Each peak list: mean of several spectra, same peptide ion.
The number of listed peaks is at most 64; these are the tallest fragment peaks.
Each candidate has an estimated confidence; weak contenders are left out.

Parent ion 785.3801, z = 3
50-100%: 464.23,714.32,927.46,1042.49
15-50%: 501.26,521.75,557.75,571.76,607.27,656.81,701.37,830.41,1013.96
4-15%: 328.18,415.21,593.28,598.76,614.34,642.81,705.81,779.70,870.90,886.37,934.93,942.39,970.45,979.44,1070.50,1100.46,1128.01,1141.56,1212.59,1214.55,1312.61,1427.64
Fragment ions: 501.26 (y5); 614.34 (y6); 701.37 (y7); 830.41 (y8); 927.46 (y9); 464.23 (y9++); 1042.49 (y10); 521.75 (y10++); 1141.56 (y11); 1212.59 (y12); 934.93 (y17++); 970.45 (y18++); 1013.96 (y19++); 1070.50 (y20++); 1128.01 (y21++); 328.18 (b3); 415.21 (b4); 979.44 (b9); 571.76 (b10++); 607.27 (b11++); 1312.61 (b12); 656.81 (b12++); 1427.64 (b13); 714.32 (b13++); 598.76 (b11-NH3++); 705.81 (b13-NH3++); 779.70 (parent-NH3+++)
Possible identities:
1. VDISAQNHNYAVDPESLPEGAK [99%]
Modifications: none
Calculated monoisotopic mass: 2353.1186 Da

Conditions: The sample under study is from Zea mays. The technique used to fragment the peptides was CID.